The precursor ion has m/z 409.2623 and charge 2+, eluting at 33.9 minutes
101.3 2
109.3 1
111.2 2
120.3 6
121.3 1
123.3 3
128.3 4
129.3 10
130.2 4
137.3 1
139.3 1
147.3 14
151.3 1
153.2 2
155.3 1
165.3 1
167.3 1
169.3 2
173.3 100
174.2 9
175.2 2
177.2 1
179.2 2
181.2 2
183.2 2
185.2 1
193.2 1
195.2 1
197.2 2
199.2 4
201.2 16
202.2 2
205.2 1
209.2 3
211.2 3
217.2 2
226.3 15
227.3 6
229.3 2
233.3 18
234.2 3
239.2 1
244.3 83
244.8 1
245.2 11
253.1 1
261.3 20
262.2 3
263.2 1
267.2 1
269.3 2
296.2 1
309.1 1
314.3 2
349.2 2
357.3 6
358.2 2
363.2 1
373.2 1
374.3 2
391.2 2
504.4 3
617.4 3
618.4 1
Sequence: SLLFIPK, 99%
Modified residues: none
Molecular formula: C41H68N8O9
Calculated monoisotopic mass: 816.5109 Da
Matched intensity: 63%
Peak assignments: 129.3 y1-H2O; 147.3 y1; 173.3 a2; 183.2 b2-H2O; 201.2 b2; 226.3 y2-H2O; 244.3 y2; 314.3 b3; 357.3 y3; 358.2 y3 13C; 504.4 y4; 617.4 y5; 618.4 y5 13C

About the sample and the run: Organism: Apis mellifera. Protein digestion was performed with trypsin. Measured on Orbitrap Exploris 240 (HCD). The fragment scans are low resolution (about ±0.5 m/z).